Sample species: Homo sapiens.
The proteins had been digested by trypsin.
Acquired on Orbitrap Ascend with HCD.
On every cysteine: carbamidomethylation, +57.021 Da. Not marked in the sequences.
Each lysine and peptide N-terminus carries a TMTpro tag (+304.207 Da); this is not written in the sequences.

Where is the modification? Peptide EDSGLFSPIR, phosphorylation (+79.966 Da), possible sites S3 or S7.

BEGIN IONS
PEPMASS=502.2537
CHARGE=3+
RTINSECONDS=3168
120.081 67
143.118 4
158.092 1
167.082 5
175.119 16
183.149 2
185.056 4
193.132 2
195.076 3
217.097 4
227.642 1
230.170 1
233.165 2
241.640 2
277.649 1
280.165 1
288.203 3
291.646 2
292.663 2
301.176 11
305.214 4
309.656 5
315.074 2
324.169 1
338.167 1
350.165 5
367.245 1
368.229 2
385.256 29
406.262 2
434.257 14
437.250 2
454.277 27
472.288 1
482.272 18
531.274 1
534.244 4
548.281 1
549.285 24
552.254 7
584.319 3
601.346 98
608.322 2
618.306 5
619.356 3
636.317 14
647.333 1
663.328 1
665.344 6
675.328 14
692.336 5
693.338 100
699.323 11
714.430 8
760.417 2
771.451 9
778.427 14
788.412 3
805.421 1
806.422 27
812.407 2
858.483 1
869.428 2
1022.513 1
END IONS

The modification sits at S7, so the peptide is EDSGLFS(+79.97)PIR. Localization to S7 is in line with b(3) at 636.317, b(4) at 693.338 and b(5) at 806.422; localization to S3 is not.

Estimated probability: 90%
Explained peaks: 693.338: b(4) | 601.346: y(5)-H3PO4 | 120.081: imm F | 385.256: y(3) | 454.277: y(4)-H3PO4 | 806.422: b(5) | 549.285: b(2) | 175.119: y(1) | 778.427: a(5) | 434.257: b(1) | 636.317: b(3) | 675.328: b(4)-H2O | 301.176: y(5)-H3PO4++ | 699.323: y(5) | 771.451: y(7)-H3PO4 | 714.430: y(6)-H3PO4 | 552.254: y(4) | 665.344: a(4) | 618.306: b(3)-H2O | 350.165: y(5)++ | 534.244: y(4)-H2O | 305.214: whole tag | 788.412: b(5)-H2O | 288.203: y(2) | 315.074: internal FS(+79.97) | 608.322: a(3) | 869.428: y(7) | 368.229: y(3)-NH3 | 193.132: y(3)++ | 812.407: y(6) | 406.262: a(1) | 531.274: b(2)-H2O | 158.092: y(1)-NH3 | 858.483: y(8)-H3PO4 | 227.642: y(4)-H3PO4++ | 1022.513: b(7)-H3PO4 | 367.245: y(3)-H2O